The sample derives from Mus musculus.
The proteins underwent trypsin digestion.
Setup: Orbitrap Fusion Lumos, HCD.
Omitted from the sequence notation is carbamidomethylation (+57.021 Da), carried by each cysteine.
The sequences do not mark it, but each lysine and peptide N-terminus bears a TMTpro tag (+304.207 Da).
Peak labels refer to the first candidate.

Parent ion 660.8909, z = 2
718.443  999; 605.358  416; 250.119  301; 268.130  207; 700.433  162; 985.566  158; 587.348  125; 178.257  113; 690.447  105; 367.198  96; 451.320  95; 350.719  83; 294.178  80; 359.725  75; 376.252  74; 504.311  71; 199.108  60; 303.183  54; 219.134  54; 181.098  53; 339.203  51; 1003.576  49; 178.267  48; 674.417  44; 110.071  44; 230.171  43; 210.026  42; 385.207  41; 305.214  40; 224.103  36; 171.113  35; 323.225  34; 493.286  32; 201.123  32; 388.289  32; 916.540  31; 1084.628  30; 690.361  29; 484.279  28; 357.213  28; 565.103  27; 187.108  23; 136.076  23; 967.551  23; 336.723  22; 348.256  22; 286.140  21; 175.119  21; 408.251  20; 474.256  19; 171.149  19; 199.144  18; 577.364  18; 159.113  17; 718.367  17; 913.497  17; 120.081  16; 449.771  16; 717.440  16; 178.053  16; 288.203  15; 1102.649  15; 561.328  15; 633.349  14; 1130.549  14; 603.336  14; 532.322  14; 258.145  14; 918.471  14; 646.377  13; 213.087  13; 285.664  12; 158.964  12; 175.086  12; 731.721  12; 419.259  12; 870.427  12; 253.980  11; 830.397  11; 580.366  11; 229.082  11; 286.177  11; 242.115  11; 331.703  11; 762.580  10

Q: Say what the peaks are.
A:
159.11 → int. SV-CO
171.11 → int. PT-CO
171.15 → int. VV-CO
181.10 → int. PT-H2O
187.11 → int. SV
199.11 → int. PT
199.14 → int. VV
201.12 → y2-H2O+
219.13 → y2+
268.13 → int. PTS-H2O
286.14 → int. PTS
286.18 → int. SVV
305.21 → whole tag
348.26 → a1+
376.25 → b1+
385.21 → int. PTSV
484.28 → int. PTSVV
504.31 → b2+
577.36 → a3+
587.35 → b3-H2O+
603.34 → y6+
605.36 → b3+
690.45 → a4+
700.43 → b4-H2O+
718.44 → b4+
916.54 → b6+
985.57 → b7-H2O+
1003.58 → b7+
1084.63 → b8-H2O+
1102.65 → b8+

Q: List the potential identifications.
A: AQTLPTSVVT - very high, 99%

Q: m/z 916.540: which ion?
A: m/z 916.540 represents b6+, namely the first 6 residues (AQTLPT), charge 1+.

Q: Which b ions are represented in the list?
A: b1, b2, b3, b4, b6, b7 and b8.